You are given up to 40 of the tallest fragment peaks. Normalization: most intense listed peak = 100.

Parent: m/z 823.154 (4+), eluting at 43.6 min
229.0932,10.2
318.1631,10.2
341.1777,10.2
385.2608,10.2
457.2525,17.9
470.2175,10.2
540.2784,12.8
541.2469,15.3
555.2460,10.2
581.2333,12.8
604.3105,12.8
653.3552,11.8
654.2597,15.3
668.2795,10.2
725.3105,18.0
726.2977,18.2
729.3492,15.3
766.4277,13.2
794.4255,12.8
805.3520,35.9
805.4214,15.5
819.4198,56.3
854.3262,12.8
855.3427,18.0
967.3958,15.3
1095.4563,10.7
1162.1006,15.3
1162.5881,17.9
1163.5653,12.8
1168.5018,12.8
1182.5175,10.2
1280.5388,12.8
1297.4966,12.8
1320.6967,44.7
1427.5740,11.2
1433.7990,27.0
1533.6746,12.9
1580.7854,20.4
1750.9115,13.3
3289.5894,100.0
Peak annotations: y3 (668.28) | y5 (854.33) | y8 (1182.52) | b4 (457.25) | b6++ (341.18) | b7 (794.43) | b10++ (540.28) | b11++ (604.31) | b12 (1320.70) | b13 (1433.80) | b15++ (819.42) | b16 (1750.91) | b21++ (1162.10) | y9-NH3 (1280.54) | a7 (766.43) | p (3289.59)
Best hit: KRGDSHLAVDQLLM(+15.99)GLLEDSQIADC(+305.07)LK [high, 85%]
PTMs: oxidation on M14 and glutathionylation on C25
Calculated mass: 3288.5788 Da
Matched intensity: 52%
Backbone bonds with an ion: 13 of 26
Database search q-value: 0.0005
Residues the ladder does not order: K1-D4, S5-H6, A8-D10, M14-G15, L17-D19, S20-Q21, A23-D24, C25-K27

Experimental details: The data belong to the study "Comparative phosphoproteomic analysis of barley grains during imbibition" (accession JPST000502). Proteins were subjected to digestion with trypsin. Spectra were acquired on TripleTOF 5600.